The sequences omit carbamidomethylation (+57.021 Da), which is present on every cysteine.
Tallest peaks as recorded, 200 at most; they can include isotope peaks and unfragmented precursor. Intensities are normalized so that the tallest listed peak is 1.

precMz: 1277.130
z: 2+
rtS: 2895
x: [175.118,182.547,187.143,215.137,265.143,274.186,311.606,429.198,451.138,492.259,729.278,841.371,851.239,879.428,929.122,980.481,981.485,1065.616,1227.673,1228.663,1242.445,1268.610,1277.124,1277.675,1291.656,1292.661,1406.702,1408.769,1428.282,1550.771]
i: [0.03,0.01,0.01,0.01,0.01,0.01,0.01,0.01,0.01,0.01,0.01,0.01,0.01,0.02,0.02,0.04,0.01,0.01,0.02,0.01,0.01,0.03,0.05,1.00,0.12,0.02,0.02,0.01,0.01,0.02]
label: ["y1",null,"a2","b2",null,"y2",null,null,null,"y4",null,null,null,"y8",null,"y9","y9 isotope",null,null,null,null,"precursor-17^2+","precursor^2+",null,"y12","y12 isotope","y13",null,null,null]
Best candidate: TLLETTAQM(ox)AADPTLTSTAQAM(ox)VR, probability 0.90
Mods: oxidation on M9 and oxidation on M22 | Molecular formula: C105H181N29O40S2 | Explained intensity: 24% | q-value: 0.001 | Order not fixed by the main ion series: T1-L2, L3-A11, P13-L15, S17-Q20, A21-M22

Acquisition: The sample: organism: Homo sapiens; material: dental calculus (ancient). Digest: trypsin. Tandem mass spectra were obtained on Q Exactive HF.